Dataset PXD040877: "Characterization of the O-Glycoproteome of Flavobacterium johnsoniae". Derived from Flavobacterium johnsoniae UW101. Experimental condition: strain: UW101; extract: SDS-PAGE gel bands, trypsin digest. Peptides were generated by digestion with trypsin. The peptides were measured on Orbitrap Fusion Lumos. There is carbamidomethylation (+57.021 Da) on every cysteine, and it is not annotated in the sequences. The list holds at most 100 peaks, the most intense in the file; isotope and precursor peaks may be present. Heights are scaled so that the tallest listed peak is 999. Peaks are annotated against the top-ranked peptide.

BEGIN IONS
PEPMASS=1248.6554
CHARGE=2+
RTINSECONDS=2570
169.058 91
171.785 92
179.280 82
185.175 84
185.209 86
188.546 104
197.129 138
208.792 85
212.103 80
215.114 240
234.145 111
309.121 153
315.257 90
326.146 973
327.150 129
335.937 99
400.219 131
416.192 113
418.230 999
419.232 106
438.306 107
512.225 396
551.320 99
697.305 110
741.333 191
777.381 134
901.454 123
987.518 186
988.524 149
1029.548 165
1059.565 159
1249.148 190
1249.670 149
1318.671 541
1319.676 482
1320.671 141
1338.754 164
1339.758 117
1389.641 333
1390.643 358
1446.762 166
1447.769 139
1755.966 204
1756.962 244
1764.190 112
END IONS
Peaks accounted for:
234.145 → y2
418.230 → y4
777.381 → y7
987.518 → y9
1318.671 → y12
1446.762 → y13
1755.966 → y16
326.146 → b3
512.225 → b4
741.333 → b6
400.219 → y4-H2O
309.121 → b3-NH3
197.129 → int(PV)
416.192 → int(WQT)
438.306 → int(PVIK)
327.150 → b3 isotope
419.232 → y4 isotope
988.524 → y9 isotope
1319.676 → y12 isotope
1320.671 → y12 2nd isotope
1447.769 → y13 isotope
1756.962 → y16 isotope
Proposed sequence: [+26.0157]-NGQWQTPVIKPYAPILMDPSSK
Posterior probability: 40%
Other possibilities: other, 60%
Measured neutral mass: 2495.296 Da